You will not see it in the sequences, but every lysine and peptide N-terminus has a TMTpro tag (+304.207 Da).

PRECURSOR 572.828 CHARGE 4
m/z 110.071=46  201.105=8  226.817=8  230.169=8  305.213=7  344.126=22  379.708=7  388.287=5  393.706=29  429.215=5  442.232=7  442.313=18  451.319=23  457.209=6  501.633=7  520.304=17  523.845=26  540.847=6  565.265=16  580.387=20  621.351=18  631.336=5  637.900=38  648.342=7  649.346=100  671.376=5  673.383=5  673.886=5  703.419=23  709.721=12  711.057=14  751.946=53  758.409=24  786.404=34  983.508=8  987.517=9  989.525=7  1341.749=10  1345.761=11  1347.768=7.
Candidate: GGTEHPMDLYKK
Estimated confidence: 0.99
PTMs: only the fixed ones
Molecular formula: C84[13C]21H169N19[15N]6O28S
Share of listed intensity explained: 79%
Bonds covered: 9 of 11
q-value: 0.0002
From protein: Peptidyl-dipeptidase (dcp, Q6MII6)
Residues: 650-661
Species: Bdellovibrio bacteriovorus
Precursor neutral mass: 2287.283 Da
Stretches of unproven order: G1-T3
Fragment ions: y1 = 451.319 | y2 2+ = 442.313 | y3 2+ = 523.845 | y4 2+ = 580.387 | y5 2+ = 637.900 | y6 2+ = 703.419 | y7 2+ = 751.946 | y7 3+ = 501.633 | b3 = 520.304 | b4 = 649.346 | b5 = 786.404 | b5 2+ = 393.706 | b6 2+ = 442.232 | b8 2+ = 565.265 | b4-H2O = 631.336 | a4 = 621.351 | a5 = 758.409 | PMD internal = 344.126 | PMDL internal = 457.209 | imm H = 110.071 | whole tag = 305.213

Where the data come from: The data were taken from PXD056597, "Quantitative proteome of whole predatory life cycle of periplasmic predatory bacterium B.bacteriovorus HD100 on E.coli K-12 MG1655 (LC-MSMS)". Sample from Bdellovibrio bacteriovorus HD100. Recorded for this sample: strain: HD100 and K-12 MG1655; material: cell pellet; genotype: wild type; medium: Ca/HEPES buffer. Cleaved with trypsin. MS instrument: Orbitrap Fusion Lumos.